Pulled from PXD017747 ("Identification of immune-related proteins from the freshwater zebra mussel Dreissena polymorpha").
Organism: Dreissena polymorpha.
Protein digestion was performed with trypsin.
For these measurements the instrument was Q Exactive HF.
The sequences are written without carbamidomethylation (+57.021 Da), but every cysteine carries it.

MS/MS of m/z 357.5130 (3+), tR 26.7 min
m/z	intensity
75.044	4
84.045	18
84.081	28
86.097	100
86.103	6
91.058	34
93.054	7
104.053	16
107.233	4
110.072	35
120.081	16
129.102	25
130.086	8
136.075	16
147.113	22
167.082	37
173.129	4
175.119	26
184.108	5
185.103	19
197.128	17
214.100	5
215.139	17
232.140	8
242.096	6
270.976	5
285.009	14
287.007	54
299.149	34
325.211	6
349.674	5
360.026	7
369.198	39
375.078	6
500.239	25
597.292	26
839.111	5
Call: QMLTPMHGR [99%]
Monoisotopic mass: 1069.5161 Da
Precursor error: +1.0 ppm
Backbone bonds with an ion: 6 of 8
Protein match: Uncharacterized protein (DPMN_184266, A0A9D4I679)
Residues: 374-382
Organism: Dreissena polymorpha
Measured neutral mass: 1069.517 Da
Fragment assignments:
ion	m/z
L/I immonium	86.10
y3	369.20
H immonium	110.07
y5(2+)	299.15
y1	175.12
y5	597.29
y4	500.24
y3(2+)	185.10
Q-NH3 immonium	84.05
int(LT-H2O)	197.13
int(LT)	215.14
M immonium	104.05
y2	232.14
b2-H2O	242.10
y6(2+)	349.67